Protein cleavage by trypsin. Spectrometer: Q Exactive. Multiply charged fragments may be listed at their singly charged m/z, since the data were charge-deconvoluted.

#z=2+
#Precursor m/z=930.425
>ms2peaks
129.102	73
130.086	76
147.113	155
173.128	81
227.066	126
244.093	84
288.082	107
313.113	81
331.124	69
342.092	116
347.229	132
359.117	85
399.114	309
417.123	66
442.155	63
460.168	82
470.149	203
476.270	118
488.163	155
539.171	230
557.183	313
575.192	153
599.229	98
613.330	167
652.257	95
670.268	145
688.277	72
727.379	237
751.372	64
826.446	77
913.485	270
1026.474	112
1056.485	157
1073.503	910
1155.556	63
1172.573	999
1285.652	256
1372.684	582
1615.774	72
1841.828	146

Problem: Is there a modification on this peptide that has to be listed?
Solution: Yes, the following: carbamidomethylation on C9.

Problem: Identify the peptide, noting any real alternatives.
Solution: EDDGASIVC[Carbamidomethyl]SVNHESLK
Posterior probability: 99%
Could also be: none

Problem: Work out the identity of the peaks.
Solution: 1172.573 y_10, 1073.503 y_9, 1372.684 y_12, 557.183 b_6-H2O, 399.114 b_4-H2O, 913.485 y_8, 1285.652 y_11, 727.379 y_6, 470.149 b_5-H2O, 613.330 y_5, 1056.485 y_9-NH3, 488.163 b_5, 147.113 y_1, 575.192 b_6, 670.268 b_7-H2O, 347.229 y_3, 227.066 b_2-H2O, 476.270 y_4, 342.092 b_3-H2O, 288.082 internal DDG, 359.117 internal DDGA, 244.093 internal DGA, 460.168 a_5, 826.446 y_7, 130.086 y_1-NH3, 129.102 y_1-H2O, 688.277 b_7, 1615.774 y_15, 331.124 internal DGAS, 417.123 b_4, 1155.556 y_10-NH3

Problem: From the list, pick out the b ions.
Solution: b4, b5, b6 and b7.

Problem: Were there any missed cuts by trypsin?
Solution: Missed cleavages: none.

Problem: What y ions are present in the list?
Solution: y1, y3, y4, y5, y6, y7, y8, y9, y10, y11, y12 and y15.